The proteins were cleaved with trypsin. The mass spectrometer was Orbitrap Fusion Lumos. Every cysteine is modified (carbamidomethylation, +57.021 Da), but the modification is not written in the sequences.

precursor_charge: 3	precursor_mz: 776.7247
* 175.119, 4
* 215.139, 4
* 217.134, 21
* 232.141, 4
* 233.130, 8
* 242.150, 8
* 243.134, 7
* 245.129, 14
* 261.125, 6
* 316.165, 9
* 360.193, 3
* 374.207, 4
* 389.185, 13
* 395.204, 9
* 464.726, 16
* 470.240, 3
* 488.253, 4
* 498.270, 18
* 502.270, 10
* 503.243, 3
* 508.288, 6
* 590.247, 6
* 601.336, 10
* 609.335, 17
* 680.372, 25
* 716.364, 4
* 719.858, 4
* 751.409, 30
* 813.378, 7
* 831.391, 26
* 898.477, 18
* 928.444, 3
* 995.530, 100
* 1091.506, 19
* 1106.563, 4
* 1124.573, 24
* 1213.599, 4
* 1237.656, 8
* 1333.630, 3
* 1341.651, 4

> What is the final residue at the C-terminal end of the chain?
R (arginine).

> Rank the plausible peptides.
LQM[Oxidation]IVDDPYLEPFAATIYGR
Chance of being right: 99%

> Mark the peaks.
995.530 (y9) | 751.409 (y7) | 831.391 (b7) | 680.372 (y6) | 1124.573 (y10) | 217.134 (internal PF-CO) | 1091.506 (b9) | 898.477 (y8) | 498.270 (y9^2) | 609.335 (y5) | 245.129 (internal PF) | 389.185 (b3) | 502.270 (b4) | 601.336 (b5) | 316.165 (internal PFA) | 395.204 (y3) | 1237.656 (y11) | 233.130 (internal M[Oxidation]I-CO) | 242.150 (b2) | 243.134 (internal LE) | 813.378 (b7-H2O) | 261.125 (internal M[Oxidation]I) | 508.288 (y4) | 175.119 (y1) | 488.253 (internal QM[Oxidation]IV) | 232.141 (y2) | 716.364 (b6) | 374.207 (internal PYL) | 215.139 (internal TI) | 1106.563 (y10-H2O) | 928.444 (b8) | 1333.630 (b11) | 360.193 (internal M[Oxidation]IV)

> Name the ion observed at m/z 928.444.
m/z 928.444 = b8; the first 8 residues (LQMIVDDP), charge 1+.

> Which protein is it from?
1,4-alpha-glucan branching enzyme (EHI_106090, C4M384), residues 5 to 24 (other genes whose proteins hold it: 1).

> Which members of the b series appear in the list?
b2, b3, b4, b5, b6, b7, b8, b9 and b11.

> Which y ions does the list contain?
y1, y2, y3, y4, y5, y6, y7, y8, y9, y10 and y11.